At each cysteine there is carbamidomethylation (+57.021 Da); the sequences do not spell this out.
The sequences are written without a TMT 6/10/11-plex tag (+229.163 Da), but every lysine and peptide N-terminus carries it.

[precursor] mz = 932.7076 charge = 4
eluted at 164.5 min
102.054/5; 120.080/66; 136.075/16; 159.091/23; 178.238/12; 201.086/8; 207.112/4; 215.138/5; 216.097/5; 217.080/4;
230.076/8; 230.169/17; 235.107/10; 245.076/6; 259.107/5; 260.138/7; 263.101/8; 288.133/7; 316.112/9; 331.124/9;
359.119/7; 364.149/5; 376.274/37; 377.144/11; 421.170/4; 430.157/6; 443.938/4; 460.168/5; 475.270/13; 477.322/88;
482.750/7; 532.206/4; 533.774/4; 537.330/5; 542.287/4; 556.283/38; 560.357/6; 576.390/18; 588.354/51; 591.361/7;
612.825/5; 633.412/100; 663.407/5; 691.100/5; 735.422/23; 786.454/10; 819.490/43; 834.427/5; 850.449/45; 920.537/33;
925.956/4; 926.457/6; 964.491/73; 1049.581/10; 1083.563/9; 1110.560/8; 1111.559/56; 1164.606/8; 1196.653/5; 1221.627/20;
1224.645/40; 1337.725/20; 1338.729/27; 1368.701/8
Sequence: SGTIFDNFLITNDEAYAEEFGN[+0.9840]ETWGVTK
Confidence: 98%
Modified residues: deamidation on N22
Explained intensity: 88%
Bond coverage: 18 of 28
From protein: Calreticulin (CALR, A0ABI8ARZ6)
Residues: 323-351
Organism: Felis catus
Peak labels: E immonium (102.05) | F immonium (120.08) | Y immonium (136.08) | W immonium (159.09) | internal EA (201.09) | internal AY-CO (207.11) | internal TI (215.14) | internal TN (216.10) | internal DE-CO (217.08) | internal DN (230.08) | tag ion (230.17) | internal AY (235.11) | internal DE (245.08) | internal TW-CO (260.14) | internal FD (263.10) | internal TW (288.13) | internal DEA (316.11) | internal TND (331.12) | internal NDE (359.12) | internal EAY (364.15) | y1 (376.27) | internal FDN (377.14) | internal NDEA (430.16) | internal TNDE (460.17) | b3 (475.27) | y2 (477.32) | internal N[+0.9840]ETW (532.21) | a4 (560.36) | y3 (576.39) | b4 (588.35) | y4 (633.41) | b5 (735.42) | y5 (819.49) | b6 (850.45) | y6 (920.54) | b7 (964.49) | y7 (1049.58) | a8 (1083.56) | b8 (1111.56) | y8 (1164.61) | a9 (1196.65) | y9 (1221.63) | b9 (1224.65) | b10 (1337.73) | b10 iso1 (1338.73) | y10 (1368.70)

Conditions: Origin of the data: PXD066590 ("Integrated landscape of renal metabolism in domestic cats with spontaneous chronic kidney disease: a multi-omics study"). The sample was taken from Felis catus. Experimental condition: material: kidney cortex. Digestion of the proteins employed trypsin. Recorded on Orbitrap Fusion Lumos.